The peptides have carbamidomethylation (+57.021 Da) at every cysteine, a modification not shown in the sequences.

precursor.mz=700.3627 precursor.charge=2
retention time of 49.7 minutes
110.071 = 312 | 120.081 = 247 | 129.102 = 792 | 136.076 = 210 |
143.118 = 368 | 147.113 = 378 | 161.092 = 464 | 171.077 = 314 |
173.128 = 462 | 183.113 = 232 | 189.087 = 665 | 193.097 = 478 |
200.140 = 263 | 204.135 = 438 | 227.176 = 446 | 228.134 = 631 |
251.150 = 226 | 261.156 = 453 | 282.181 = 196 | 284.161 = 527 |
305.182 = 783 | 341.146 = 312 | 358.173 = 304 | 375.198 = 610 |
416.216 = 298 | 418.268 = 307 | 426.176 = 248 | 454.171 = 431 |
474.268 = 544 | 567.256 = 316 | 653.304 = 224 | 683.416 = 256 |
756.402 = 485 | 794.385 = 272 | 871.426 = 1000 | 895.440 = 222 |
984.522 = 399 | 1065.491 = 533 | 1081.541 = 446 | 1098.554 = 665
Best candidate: TSLNLDSNHITGK [confident]
Chemical formula: C58H98N18O22
Theoretical neutral mass: 1398.7103 Da
Mass error: +0.4 ppm
Matched intensity: 59%
Protein: Leiomodin-1 (LMOD1, P29536)
Organism: Homo sapiens
Observed mass: 1398.711 Da
Order not fixed by the main ion series: T1-S2, S7-H9
Peak assignments: y1 147.113, y2 204.135, y3 305.182, y4 418.268, y7 756.402, y8 871.426, y9 984.522, y10 1098.554, b2 189.087, b4 416.216, y1-H2O 129.102, y10-NH3 1081.541, b2-H2O 171.077, b3-H2O 284.161, a2 161.092, internal LN-CO 200.140, internal LN 228.134, internal HI 251.150, internal DSNH 454.171, imm. H 110.071

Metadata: Organism(s): Homo sapiens. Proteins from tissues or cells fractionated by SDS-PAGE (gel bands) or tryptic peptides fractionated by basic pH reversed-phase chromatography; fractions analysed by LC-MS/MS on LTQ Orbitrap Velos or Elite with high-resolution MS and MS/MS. The sample: clinical group: histologically normal; time: adult; material: rectum; extract: SDS-PAGE gel protein fractionation; method: gel fractionation, LTQ Orbitrap Elite; fraction: 13. Note that fragmentation was by HCD.